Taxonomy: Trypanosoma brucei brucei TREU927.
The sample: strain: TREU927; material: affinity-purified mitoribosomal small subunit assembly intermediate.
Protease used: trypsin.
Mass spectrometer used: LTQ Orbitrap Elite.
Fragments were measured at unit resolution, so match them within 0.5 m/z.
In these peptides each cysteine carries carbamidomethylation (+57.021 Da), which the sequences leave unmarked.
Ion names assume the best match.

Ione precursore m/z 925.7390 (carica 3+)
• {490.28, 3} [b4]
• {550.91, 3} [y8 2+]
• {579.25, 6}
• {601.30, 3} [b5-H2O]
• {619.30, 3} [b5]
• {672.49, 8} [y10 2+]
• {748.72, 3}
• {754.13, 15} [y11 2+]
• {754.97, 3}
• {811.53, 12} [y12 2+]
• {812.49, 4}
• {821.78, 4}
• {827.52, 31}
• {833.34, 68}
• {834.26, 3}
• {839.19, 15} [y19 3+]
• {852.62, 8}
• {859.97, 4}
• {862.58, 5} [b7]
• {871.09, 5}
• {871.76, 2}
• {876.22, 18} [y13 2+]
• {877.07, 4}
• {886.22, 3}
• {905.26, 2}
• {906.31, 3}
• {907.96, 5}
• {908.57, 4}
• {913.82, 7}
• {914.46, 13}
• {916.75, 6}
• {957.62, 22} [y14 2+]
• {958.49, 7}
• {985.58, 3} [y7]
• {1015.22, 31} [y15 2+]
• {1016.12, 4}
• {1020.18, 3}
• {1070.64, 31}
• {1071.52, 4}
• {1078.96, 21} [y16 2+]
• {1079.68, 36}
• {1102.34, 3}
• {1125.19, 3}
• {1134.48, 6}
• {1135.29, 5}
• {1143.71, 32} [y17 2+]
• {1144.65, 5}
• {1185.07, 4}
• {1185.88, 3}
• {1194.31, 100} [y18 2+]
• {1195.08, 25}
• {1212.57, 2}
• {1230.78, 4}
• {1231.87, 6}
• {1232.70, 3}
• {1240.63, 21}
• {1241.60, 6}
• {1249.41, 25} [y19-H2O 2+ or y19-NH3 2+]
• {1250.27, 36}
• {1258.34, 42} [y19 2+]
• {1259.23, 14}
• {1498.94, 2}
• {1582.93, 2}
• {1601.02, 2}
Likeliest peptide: FLQTEQDYEDYWGDNYDVYRR 99%
Modified residues: none
Chemical formula: C125H167N31O42
Calculated monoisotopic mass: 2774.1885 Da
Error: +2.4 ppm
Bonds covered: 12 of 20
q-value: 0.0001
Order not shown by the fragments: F1-L2, W12-G13, N15-R21